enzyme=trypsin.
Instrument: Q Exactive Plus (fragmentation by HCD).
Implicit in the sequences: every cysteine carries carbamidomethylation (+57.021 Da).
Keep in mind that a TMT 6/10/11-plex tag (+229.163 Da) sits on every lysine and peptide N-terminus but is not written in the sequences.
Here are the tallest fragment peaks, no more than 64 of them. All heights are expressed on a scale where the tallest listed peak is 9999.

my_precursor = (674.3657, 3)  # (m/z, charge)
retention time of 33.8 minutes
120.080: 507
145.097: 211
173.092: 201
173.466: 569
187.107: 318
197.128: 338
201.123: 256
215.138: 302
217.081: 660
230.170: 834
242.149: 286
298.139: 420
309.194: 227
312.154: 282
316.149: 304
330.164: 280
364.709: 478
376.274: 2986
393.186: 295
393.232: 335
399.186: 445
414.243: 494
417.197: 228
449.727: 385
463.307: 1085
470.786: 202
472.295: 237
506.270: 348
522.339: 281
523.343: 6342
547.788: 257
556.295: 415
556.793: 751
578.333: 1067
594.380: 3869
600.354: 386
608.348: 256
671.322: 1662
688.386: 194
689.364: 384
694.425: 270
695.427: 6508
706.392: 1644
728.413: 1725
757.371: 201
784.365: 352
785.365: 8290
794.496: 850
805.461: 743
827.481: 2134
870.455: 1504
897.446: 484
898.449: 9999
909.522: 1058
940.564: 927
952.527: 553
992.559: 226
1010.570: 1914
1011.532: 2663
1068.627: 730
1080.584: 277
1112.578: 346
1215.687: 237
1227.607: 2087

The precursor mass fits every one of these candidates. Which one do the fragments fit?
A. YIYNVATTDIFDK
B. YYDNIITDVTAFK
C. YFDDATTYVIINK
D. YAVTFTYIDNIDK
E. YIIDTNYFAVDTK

B
The counts of b and y ions that match are 2 for A, 15 for B, 2 for C, 2 for D and 4 for E.

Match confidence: highly likely, 90%
Peak assignments:
m/z 898.449: b5
m/z 785.365: b4
m/z 695.427: y4
m/z 523.343: y2
m/z 594.380: y3
m/z 376.274: y1
m/z 1011.532: b6
m/z 1227.607: b8
m/z 1010.570: y7
m/z 671.322: b3
m/z 870.455: a5
m/z 909.522: y6
m/z 794.496: y5
m/z 230.170: cleaved tag
m/z 217.081: internal-TD
m/z 120.080: imm(F)
m/z 298.139: internal-TDV-H2O
m/z 556.295: b2
m/z 1112.578: b7
m/z 197.128: internal-IT-H2O
m/z 393.232: b1
m/z 316.149: internal-TDV
m/z 215.138: internal-IT
m/z 312.154: internal-ITD-H2O
m/z 330.164: internal-ITD
m/z 201.123: internal-VT
m/z 417.197: internal-TDVT
m/z 992.559: y7-H2O
m/z 145.097: internal-TA-CO
m/z 757.371: a4
m/z 173.092: internal-TA